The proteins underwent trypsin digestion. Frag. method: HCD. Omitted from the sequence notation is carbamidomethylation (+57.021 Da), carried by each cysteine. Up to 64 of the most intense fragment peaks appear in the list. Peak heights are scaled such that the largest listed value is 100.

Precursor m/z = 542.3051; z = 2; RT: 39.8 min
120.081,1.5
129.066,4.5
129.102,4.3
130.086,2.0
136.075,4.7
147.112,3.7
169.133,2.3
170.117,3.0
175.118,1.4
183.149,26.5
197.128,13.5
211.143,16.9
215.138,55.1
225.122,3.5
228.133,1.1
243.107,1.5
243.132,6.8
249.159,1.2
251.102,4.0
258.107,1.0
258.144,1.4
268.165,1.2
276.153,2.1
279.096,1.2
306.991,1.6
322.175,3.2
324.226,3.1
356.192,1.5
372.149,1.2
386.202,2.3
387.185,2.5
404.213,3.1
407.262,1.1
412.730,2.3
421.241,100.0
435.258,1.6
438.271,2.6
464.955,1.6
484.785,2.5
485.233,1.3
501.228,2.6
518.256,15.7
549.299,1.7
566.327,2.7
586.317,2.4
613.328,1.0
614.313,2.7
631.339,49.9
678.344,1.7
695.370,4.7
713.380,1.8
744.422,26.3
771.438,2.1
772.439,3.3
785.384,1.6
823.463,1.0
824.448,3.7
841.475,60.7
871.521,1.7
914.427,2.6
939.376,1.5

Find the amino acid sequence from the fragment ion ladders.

The precursor is at m/z 542.3051, its charge is 2+, and its neutral mass is 1082.596 Da.

y ladder from the C-terminus, baseline water + proton = 19.018:
y1 147.112: +128.094 = K
y2 276.153: +129.041 = E
y3 404.213: +128.060 = Q
y4 518.256: +114.043 = N
y5 631.339: +113.083 = L/I
y6 744.422: +113.083 = L/I
y7 841.475: +97.053 = P
Between the last y ion and the whole peptide (MH+): 242.13 = a mass that would fit E + L/I, or K + N

These singly charged ions give only part of the sequence: <242.13>PLLNQEK. Leu and Ile weigh the same, so both are written L.

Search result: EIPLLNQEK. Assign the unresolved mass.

242.13 Da is EI, whose residues add up to 242.127.
The whole peptide comes to 1082.597 Da, against 1082.596 measured.

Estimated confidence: 99%
Assignments: [(129.102, "y1-H2O"), (130.086, "y1-NH3"), (147.112, "y1"), (183.149, "internal-IP-CO"), (211.143, "internal-IP"), (215.138, "a2"), (225.122, "b2-H2O"), (228.133, "internal-LN"), (243.107, "internal-NQ"), (243.132, "b2"), (258.107, "internal-QE"), (258.144, "y2-H2O"), (276.153, "y2"), (322.175, "b3-H2O"), (324.226, "internal-IPL"), (356.192, "internal-LNQ"), (372.149, "internal-NQE"), (386.202, "y3-H2O"), (387.185, "y3-NH3"), (404.213, "y3"), (412.730, "y7-NH3^2+"), (421.241, "y7^2+"), (435.258, "b4-H2O"), (438.271, "internal-PLLN"), (485.233, "internal-LNQE"), (501.228, "y4-NH3"), (518.256, "y4"), (566.327, "internal-PLLNQ"), (613.328, "y5-H2O"), (614.313, "y5-NH3"), (631.339, "y5"), (695.370, "internal-PLLNQE"), (744.422, "y6"), (823.463, "y7-H2O"), (824.448, "y7-NH3"), (841.475, "y7")]